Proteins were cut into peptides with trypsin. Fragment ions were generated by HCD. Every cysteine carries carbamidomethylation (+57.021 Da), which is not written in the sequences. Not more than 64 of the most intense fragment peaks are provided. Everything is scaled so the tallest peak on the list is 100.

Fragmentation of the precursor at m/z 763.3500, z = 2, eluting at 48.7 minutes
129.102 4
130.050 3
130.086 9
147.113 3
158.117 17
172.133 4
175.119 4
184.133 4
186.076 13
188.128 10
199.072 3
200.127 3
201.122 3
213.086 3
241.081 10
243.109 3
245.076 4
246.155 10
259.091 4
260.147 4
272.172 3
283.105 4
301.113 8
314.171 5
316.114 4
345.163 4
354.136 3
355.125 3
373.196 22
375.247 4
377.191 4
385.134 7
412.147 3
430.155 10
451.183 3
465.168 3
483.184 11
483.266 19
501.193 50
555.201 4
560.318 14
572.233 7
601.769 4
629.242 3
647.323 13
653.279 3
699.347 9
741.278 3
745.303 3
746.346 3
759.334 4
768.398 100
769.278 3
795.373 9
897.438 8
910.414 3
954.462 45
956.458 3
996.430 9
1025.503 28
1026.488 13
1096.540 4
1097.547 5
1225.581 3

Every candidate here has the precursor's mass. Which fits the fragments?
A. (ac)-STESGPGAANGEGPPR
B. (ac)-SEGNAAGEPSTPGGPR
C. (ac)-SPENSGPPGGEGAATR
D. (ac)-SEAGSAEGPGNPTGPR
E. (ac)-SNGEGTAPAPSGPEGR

Answer: B
Matched b and y ion counts: 3 for A, 14 for B, 2 for C, 4 for D and 7 for E.

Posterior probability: 90%
Assigned peaks: 175.12 [y1]; 272.17 [y2]; 483.27 [y5]; 768.40 [y8]; 897.44 [y9]; 954.46 [y10]; 1025.50 [y11]; 1096.54 [y12]; 130.05 [b1]; 259.09 [b2]; 316.11 [b3]; 430.16 [b4]; 501.19 [b5]; 572.23 [b6]; 241.08 [b2-H2O]; 412.15 [b4-H2O]; 483.18 [b5-H2O]; 555.20 [b6-NH3]; 741.28 [b8-NH3]; 243.11 [int GNA]; 283.11 [int EGN-H2O]; 301.11 [int EGN]; 1097.55 [y12 isotope]